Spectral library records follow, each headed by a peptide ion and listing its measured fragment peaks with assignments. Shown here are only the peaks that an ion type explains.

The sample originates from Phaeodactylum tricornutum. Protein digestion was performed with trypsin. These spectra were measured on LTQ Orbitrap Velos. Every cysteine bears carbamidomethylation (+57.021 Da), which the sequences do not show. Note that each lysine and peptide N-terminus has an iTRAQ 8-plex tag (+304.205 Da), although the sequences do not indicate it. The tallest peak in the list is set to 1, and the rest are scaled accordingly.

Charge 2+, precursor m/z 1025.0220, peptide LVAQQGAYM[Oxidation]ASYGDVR
* [112.087, 0.02] (immonium R-17)
* [136.075, 0.07] (immonium Y)
* [158.092, 0.04] (y1-17)
* [175.119, 0.20] (y1)
* [257.125, 0.03] (internal QQ)
* [257.161, 0.05] (y2-17)
* [274.187, 1.00] (y2)
* [305.210, 0.12] (tag ion)
* [390.299, 0.11] (a1)
* [418.294, 0.73] (b1)
* [446.237, 0.02] (y4)
* [489.366, 0.07] (a2)
* [517.362, 0.26] (b2)
* [588.399, 0.13] (b3)
* [592.270, 0.03] (y5-17)
* [609.296, 0.05] (y5)
* [679.307, 0.02] (y6-17)
* [688.458, 0.02] (a4)
* [696.334, 0.04] (y6)
* [716.456, 0.08] (b4)
* [767.368, 0.08] (y7)
* [844.514, 0.04] (b5)
* [850.405, 0.04] (y8-64)
* [901.538, 0.04] (b6)
* [972.574, 0.06] (b7)
* [1013.466, 0.03] (y9-64)
* [1084.496, 0.02] (y10-64)
* [1141.527, 0.11] (y11-64)
* [1269.587, 0.09] (y12-64)
* [1397.636, 0.07] (y13-64)
* [1468.676, 0.19] (y14-64)
* [1567.749, 0.15] (y15-64)
Certainty: 0.99

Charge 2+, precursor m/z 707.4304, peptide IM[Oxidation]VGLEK
* [305.209, 0.41] (tag ion)
* [390.299, 0.36] (a1)
* [418.294, 1.00] (b1)
* [451.315, 0.50] (y1)
* [501.330, 0.43] (b2-64)
* [562.347, 0.07] (y2-18)
* [565.330, 0.28] (b2)
* [580.356, 0.19] (y2)
* [600.401, 0.14] (b3-64)
* [636.404, 0.06] (a3)
* [657.420, 0.17] (b4-64)
* [664.395, 0.08] (b3)
* [675.432, 0.21] (y3-18)
* [693.444, 0.09] (y3)
* [721.421, 0.09] (b4)
* [750.463, 0.32] (y4)
* [770.506, 0.11] (b5-64)
* [849.531, 0.16] (y5)
* [899.546, 0.12] (b6-64)
* [932.567, 0.28] (y6-64)
Certainty: 0.99

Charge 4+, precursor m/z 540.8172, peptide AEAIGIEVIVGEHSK
* [102.055, 0.05] (immonium E)
* [110.071, 0.03] (immonium H)
* [143.118, 0.17] (internal IG-28)
* [171.113, 0.10] (internal IG)
* [185.165, 0.04] (internal VI-28)
* [201.123, 0.04] (internal EV-28)
* [213.159, 0.04] (internal VI)
* [229.119, 0.07] (internal EV)
* [243.133, 0.05] (internal IE)
* [300.156, 0.11] (internal GIE)
* [305.210, 0.05] (tag ion)
* [324.192, 0.03] (internal IEV-18)
* [338.206, 0.12] (y3(2+))
* [342.203, 0.07] (internal IEV)
* [376.246, 0.10] (b1)
* [399.223, 0.12] (internal GIEV)
* [402.727, 0.03] (y4(2+))
* [422.232, 0.03] (y5-18(2+))
* [431.238, 0.31] (y5(2+))
* [451.313, 0.14] (y1)
* [471.768, 0.03] (y6-18(2+))
* [480.772, 0.54] (y6(2+))
* [505.288, 0.38] (b2)
* [537.314, 0.56] (y7(2+))
* [538.349, 0.14] (y2)
* [548.330, 0.09] (a3)
* [576.326, 1.00] (b3)
* [577.849, 0.03] (y8-18(2+))
* [586.849, 0.47] (y8(2+))
* [642.365, 0.19] (y9-18(2+))
* [651.370, 0.70] (y9(2+))
* [661.416, 0.03] (a4)
* [675.405, 0.13] (y3)
* [689.410, 0.25] (b4)
* [707.912, 0.09] (y10(2+))
* [727.414, 0.04] (y11-18(2+))
* [736.422, 0.52] (y11(2+))
* [746.430, 0.65] (b5)
* [792.956, 0.04] (y12(2+))
* [804.451, 0.04] (y4)
* [859.516, 0.13] (b6)
* [861.469, 0.27] (y5)
* [960.537, 0.15] (y6)
* [988.560, 0.14] (b7)
* [1073.612, 0.08] (y7)
* [1087.628, 0.05] (b8)
Certainty: 0.99

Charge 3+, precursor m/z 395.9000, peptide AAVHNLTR
* [110.071, 1.00] (immonium H)
* [175.119, 0.23] (y1)
* [200.139, 0.03] (internal NL-28)
* [228.134, 0.05] (internal NL)
* [252.109, 0.07] (internal HN)
* [259.140, 0.07] (y2-17)
* [276.167, 0.07] (y2)
* [312.167, 0.04] (y5-17(2+))
* [320.680, 0.45] (y5(2+))
* [342.209, 0.10] (b4(2+))
* [365.194, 0.03] (internal HNL)
* [376.246, 0.56] (b1)
* [389.251, 0.18] (y3)
* [390.223, 0.04] (parent-17(3+))
* [399.230, 0.10] (b5(2+))
* [419.289, 0.15] (a2)
* [447.284, 0.88] (b2)
* [486.266, 0.10] (y4-17)
* [503.294, 0.77] (y4)
* [518.357, 0.13] (a3)
* [546.352, 0.43] (b3)
* [623.326, 0.05] (y5-17)
* [640.352, 0.42] (y5)
* [739.420, 0.05] (y6)
* [810.456, 0.03] (y7)
Certainty: 0.90

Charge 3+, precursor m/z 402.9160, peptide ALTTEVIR
* [102.055, 0.07] (immonium E)
* [175.119, 0.26] (y1)
* [185.092, 0.05] (internal TT-18)
* [203.102, 0.04] (internal TT)
* [231.097, 0.05] (internal TE)
* [271.175, 0.06] (y2-17)
* [288.203, 0.13] (y2)
* [348.251, 0.07] (a1)
* [376.246, 1.00] (b1)
* [387.271, 0.26] (y3)
* [461.337, 0.05] (a2)
* [489.330, 0.20] (b2)
* [498.305, 0.03] (y4-18)
* [516.313, 0.32] (y4)
* [572.365, 0.06] (b3-18)
* [617.361, 0.31] (y5)
* [700.398, 0.04] (y6-18)
* [718.408, 0.20] (y6)
Certainty: 0.99

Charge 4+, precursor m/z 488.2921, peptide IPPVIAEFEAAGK
* [102.055, 0.14] (immonium E)
* [129.065, 0.02] (internal AG)
* [143.081, 0.05] (internal AA)
* [169.134, 0.02] (internal PV-28)
* [185.128, 0.03] (internal IA)
* [197.128, 0.03] (internal PV)
* [201.087, 0.06] (internal AE)
* [226.161, 0.03] (y1(2+))
* [249.124, 0.03] (internal EF-28)
* [254.672, 0.09] (y2(2+))
* [277.118, 0.12] (internal EF)
* [290.190, 0.07] (y3(2+))
* [294.181, 0.06] (internal PPV)
* [305.209, 0.14] (tag ion)
* [314.171, 0.04] (internal IAE)
* [348.156, 0.04] (internal AEF)
* [390.300, 0.05] (a1)
* [407.265, 0.05] (internal PPVI)
* [418.294, 1.00] (b1)
* [451.315, 0.22] (y1)
* [478.303, 0.05] (internal PPVIA)
* [508.336, 0.86] (y2)
* [515.345, 0.02] (b2)
* [579.374, 0.29] (y3)
* [607.344, 0.21] (internal PPVIAE)
* [650.410, 0.17] (y4)
* [711.467, 0.15] (b4)
* [766.933, 0.06] (y12(2+))
* [779.451, 0.06] (y5)
* [824.548, 0.05] (b5)
* [895.589, 0.04] (b6)
* [926.516, 0.04] (y6)
* [1024.632, 0.08] (b7)
Certainty: 0.99